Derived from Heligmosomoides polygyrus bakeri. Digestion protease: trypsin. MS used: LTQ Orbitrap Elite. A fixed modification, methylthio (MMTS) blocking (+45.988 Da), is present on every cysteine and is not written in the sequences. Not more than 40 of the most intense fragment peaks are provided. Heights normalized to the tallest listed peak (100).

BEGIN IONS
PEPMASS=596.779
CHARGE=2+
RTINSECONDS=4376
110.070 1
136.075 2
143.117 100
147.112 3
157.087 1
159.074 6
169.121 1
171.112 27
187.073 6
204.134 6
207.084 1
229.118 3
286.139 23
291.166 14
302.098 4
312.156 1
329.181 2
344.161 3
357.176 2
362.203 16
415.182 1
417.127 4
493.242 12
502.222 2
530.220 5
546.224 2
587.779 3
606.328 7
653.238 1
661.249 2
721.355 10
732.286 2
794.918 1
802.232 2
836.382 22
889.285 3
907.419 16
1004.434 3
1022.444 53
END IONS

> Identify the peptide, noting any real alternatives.
GIDADDLMASGK
Match confidence: 0.99

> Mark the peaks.
143.117: a2, 1022.444: y10, 171.112: b2, 286.139: b3, 836.382: y8, 907.419: y9, 362.203: y4, 291.166: y3, 493.242: y5, 721.355: y7, 606.328: y6, 204.134: y2, 417.127: internal DADD, 302.098: internal DAD, 1004.434: y10-H2O, 587.779: p-H2O^2, 229.118: internal ID, 147.112: y1, 357.176: b4, 329.181: a4, 415.182: internal IDAD

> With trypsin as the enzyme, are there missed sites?
No, none.

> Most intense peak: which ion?
m/z 143.117 is due to a2, that is, the first 2 residues (GI), charge 1+, minus CO.

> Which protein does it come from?
Transthyretin-like family protein (HPBE_LOCUS4367, A0A183FDM9), residues 52 to 63.